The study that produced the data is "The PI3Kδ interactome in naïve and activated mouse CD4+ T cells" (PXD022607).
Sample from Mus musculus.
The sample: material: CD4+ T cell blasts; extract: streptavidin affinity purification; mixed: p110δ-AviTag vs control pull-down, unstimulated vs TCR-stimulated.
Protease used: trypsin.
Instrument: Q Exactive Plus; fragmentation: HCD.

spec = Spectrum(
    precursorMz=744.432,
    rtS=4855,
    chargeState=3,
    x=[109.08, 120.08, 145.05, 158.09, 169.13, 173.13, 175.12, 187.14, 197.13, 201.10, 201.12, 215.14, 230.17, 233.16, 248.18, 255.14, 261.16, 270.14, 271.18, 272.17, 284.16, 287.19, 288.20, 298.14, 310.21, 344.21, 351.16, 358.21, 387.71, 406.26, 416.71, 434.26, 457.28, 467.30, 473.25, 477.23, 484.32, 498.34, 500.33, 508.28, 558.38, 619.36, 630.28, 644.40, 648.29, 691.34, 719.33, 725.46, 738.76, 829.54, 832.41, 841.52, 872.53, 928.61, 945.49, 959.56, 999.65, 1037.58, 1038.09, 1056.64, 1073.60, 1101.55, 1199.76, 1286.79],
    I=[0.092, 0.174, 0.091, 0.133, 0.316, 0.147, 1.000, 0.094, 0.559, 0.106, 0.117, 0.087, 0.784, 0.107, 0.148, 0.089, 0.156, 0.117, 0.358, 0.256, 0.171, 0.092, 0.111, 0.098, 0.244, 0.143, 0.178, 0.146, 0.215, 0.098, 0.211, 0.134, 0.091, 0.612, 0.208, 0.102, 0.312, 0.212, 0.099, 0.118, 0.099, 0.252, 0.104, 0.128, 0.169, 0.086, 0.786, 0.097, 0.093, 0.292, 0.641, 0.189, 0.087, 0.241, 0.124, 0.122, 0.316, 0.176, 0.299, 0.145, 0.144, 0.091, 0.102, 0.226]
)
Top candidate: (tmt)-NC(cam)GSALISSLAVSLK(tmt)PR (0.99)
Chemical formula: C91[13C]8H173N25[15N]2O28S
Theoretical neutral mass: 2230.2873 Da
Share of listed intensity explained: 43%
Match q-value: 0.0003
Observed mass: 2230.274 Da
Fragment ions:
175.12  y_1
272.17  y_2
829.54  y_5
928.61  y_6
999.65  y_7
500.33  y_7²⁺
1199.76  y_9
1286.79  y_10
344.21  b_1
648.29  b_4
719.33  b_5
832.41  b_6
945.49  b_7
158.09  y_1-NH3
255.14  y_2-NH3
630.28  b_4-H2O
1101.55  b_9-H2O
691.34  a_5
738.76  precursor-NH3³⁺
558.38  internal-SLK(tmt)
230.17  whole tag